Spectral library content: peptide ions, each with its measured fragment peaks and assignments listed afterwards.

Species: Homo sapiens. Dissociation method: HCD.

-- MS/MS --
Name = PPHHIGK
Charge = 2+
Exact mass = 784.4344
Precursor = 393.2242
110.065;2
110.071;29 [H immonium]
126.055;7
129.094;3
129.102;43 [y1-H2O]
130.086;15 [y1-NH3]
147.113;22 [y1]
149.023;39
167.034;6
167.118;3 [a2]
186.124;16 [y2-H2O]
187.107;3 [y2-NH3]
195.113;13 [b2]
204.134;51 [y2]
207.125;3
223.155;12 [HI-CO internal]
235.119;40 [b4 2+]
247.130;8 [HH-CO internal]
251.151;18 [HI internal]
252.146;7
258.099;9
275.125;25 [HH internal]
285.111;2
296.171;37 [y5 2+]
301.164;3
317.218;20 [y3]
320.171;4 [b6 2+]
326.182;10
329.178;7
332.171;9 [b3]
335.692;23
336.164;4
344.698;82 [y6 2+]
370.197;16
372.178;35 [PHH internal]
384.220;20 [prec-H2O 2+]
388.208;9 [HHI internal]
416.204;23
436.267;8 [y4-H2O]
441.235;8 [a4]
445.229;3 [HHIG internal]
451.218;11 [b4-H2O]
454.277;53 [y4]
457.266;2
463.242;4
469.231;47 [b4]
473.226;7
485.262;23 [PHHI internal]
503.257;6
514.286;2
542.283;12 [PHHIG internal]
554.320;11 [a5]
560.294;8
573.329;7
582.315;22 [b5]
584.332;2
591.338;38 [y5]
601.317;8
621.321;2 [b6-H2O]
639.337;19 [b6]
657.347;17
670.379;18
688.389;100 [y6]
749.524;2
Certainty: 0.99

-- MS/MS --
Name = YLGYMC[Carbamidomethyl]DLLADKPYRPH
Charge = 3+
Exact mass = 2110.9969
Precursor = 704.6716
110.071;2 [H immonium]
120.081;3
129.102;7
133.043;4 [C(cam) immonium]
136.076;100 [Y immonium]
143.118;2
156.077;2 [y1]
159.092;2
175.119;5
186.124;7
193.098;8 [GY-CO internal]
214.119;4
221.092;5 [GY internal]
226.119;2
229.119;2 [DL internal]
235.120;2 [y2-H2O]
249.160;53 [a2]
253.130;3 [y2]
260.197;3
274.123;5
276.066;5 [C[Carbamidomethyl]D internal]
277.155;11 [b2]
292.079;2 [MC[Carbamidomethyl] internal]
300.156;2 [LAD internal]
307.112;2
334.176;13 [b3]
345.160;3
352.133;4 [GYM internal]
361.246;3
389.149;7 [C[Carbamidomethyl]DL internal]
407.105;13 [MC[Carbamidomethyl]D internal]
409.232;2 [y3]
428.194;4
432.283;4
446.208;4
469.246;2
502.235;3 [C[Carbamidomethyl]DLL internal]
520.191;4 [MC[Carbamidomethyl]DL internal]
532.291;3
541.283;4
570.172;3 [YMC[Carbamidomethyl]D internal]
592.316;3
605.345;3 [y10 2+]
627.194;3
652.325;2 [y5-NH3]
669.347;31 [y5]
687.391;3
712.285;3
740.272;5
742.870;6 [y12 2+]
797.443;20 [y6]
808.389;5 [y13 2+]
825.376;2
912.470;11 [y7]
918.432;9 [y15 2+]
959.538;3
983.508;25 [y8]
1066.513;3
1096.593;12 [y9]
1195.539;5
1209.678;7 [y10]
1324.706;8 [y11]
1484.731;5 [y12]
1485.753;4
Certainty: 0.99

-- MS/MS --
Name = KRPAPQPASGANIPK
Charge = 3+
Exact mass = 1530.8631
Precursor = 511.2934
111.044;23
115.087;18
129.054;19
129.102;21 [y1-H2O]
141.102;39 [PA-CO internal]
147.113;5 [y1]
169.097;29 [PA internal]
226.118;28 [PQ internal]
226.154;18 [y2-H2O]
238.633;17
244.164;66 [y2]
247.147;36
255.661;15
261.678;11
262.179;12
267.163;5 [b5-NH3 2+]
268.176;25 [b2-NH3]
275.676;48 [b5 2+]
284.007;5
284.189;26
285.202;12 [b2]
313.024;11
317.194;41
322.186;11
325.197;6 [RPA internal]
325.706;6
331.191;100 [b6-NH3 2+]
332.715;5
339.704;23 [b6 2+]
348.923;6
356.192;5 [GANI internal]
357.246;6 [y3]
388.231;12 [b7 2+]
398.202;5
409.751;5
415.229;20
418.733;12 [y9-H2O 2+]
423.749;6 [b8 2+]
425.296;10 [a4]
426.197;19
427.738;27 [y9 2+]
436.265;36 [b4-NH3]
443.222;22
450.940;5
453.290;37 [b4]
481.206;13
498.230;24 [PASGAN internal]
536.327;12
550.339;13 [b5]
564.322;25
567.369;28
583.317;10
593.300;12
594.287;13
599.349;23 [y6]
611.309;36
650.407;18 [a6]
661.373;6 [b6-NH3]
678.400;85 [b6]
686.378;81 [y7]
721.444;5
749.439;7
757.414;29 [y8]
854.467;76 [y9]
Certainty: 0.99